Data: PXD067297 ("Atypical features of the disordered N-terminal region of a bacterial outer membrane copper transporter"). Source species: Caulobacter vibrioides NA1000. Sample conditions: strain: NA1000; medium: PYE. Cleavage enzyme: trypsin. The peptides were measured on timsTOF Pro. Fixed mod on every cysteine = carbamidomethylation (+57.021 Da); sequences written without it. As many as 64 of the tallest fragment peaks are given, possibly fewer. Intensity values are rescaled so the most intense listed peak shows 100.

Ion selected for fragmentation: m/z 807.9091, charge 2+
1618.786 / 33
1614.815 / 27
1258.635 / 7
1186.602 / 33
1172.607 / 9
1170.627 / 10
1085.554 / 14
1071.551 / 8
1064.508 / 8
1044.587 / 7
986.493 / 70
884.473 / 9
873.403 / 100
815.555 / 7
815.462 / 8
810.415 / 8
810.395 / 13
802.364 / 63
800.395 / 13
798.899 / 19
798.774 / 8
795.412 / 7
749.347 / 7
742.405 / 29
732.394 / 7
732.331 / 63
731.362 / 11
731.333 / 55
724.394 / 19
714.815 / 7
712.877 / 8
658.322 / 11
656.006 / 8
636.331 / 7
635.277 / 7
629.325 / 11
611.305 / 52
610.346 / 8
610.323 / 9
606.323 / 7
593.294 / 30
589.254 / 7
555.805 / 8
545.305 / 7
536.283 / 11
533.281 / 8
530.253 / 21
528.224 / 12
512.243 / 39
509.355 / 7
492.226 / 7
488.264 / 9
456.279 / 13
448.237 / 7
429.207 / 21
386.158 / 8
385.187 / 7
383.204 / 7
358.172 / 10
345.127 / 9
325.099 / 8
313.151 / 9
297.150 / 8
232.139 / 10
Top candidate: TANAATVLAAPDTADGR
Match confidence: very strong, 99%
PTMs: none
Calculated mass: 1613.8009 Da
Precursor error: +1.7 ppm
Intensity explained: 53%
Backbone bonds with an ion: 8 of 16
Protein match: N-succinylarginine dihydrolase 1 (astB1, Q9AAL4)
Position in protein: 107-123
Observed mass: 1613.804 Da
Residues whose order the peaks leave open: T1-A4, P11-D15, G16-R17
Peak annotations:
1618.786 / 33 <unassigned>
1614.815 / 27 <unassigned>
1258.635 / 7 <unassigned>
1186.602 / 33 <y12+>
1172.607 / 9 <unassigned>
1170.627 / 10 <unassigned>
1085.554 / 14 <y11+>
1071.551 / 8 <unassigned>
1064.508 / 8 <unassigned>
1044.587 / 7 <unassigned>
986.493 / 70 <y10+>
884.473 / 9 <b10+>
873.403 / 100 <y9+>
815.555 / 7 <unassigned>
815.462 / 8 <unassigned>
810.415 / 8 <unassigned>
810.395 / 13 <unassigned>
802.364 / 63 <y8+>
800.395 / 13 <unassigned>
798.899 / 19 <parent-H2O++>
798.774 / 8 <unassigned>
795.412 / 7 <unassigned>
749.347 / 7 <unassigned>
742.405 / 29 <b8+>
732.394 / 7 <unassigned>
732.331 / 63 <unassigned>
731.362 / 11 <unassigned>
731.333 / 55 <y7+>
724.394 / 19 <b8-H2O+>
714.815 / 7 <unassigned>
712.877 / 8 <unassigned>
658.322 / 11 <unassigned>
656.006 / 8 <unassigned>
636.331 / 7 <unassigned>
635.277 / 7 <unassigned>
629.325 / 11 <b7+>
611.305 / 52 <b7-H2O+>
610.346 / 8 <unassigned>
610.323 / 9 <unassigned>
606.323 / 7 <unassigned>
593.294 / 30 <unassigned>
589.254 / 7 <unassigned>
555.805 / 8 <unassigned>
545.305 / 7 <unassigned>
536.283 / 11 <unassigned>
533.281 / 8 <unassigned>
530.253 / 21 <b6+>
528.224 / 12 <unassigned>
512.243 / 39 <b6-H2O+>
509.355 / 7 <unassigned>
492.226 / 7 <unassigned>
488.264 / 9 <unassigned>
456.279 / 13 <unassigned>
448.237 / 7 <unassigned>
429.207 / 21 <b5+>
386.158 / 8 <unassigned>
385.187 / 7 <unassigned>
383.204 / 7 <unassigned>
358.172 / 10 <b4+>
345.127 / 9 <unassigned>
325.099 / 8 <unassigned>
313.151 / 9 <unassigned>
297.150 / 8 <unassigned>
232.139 / 10 <y2+>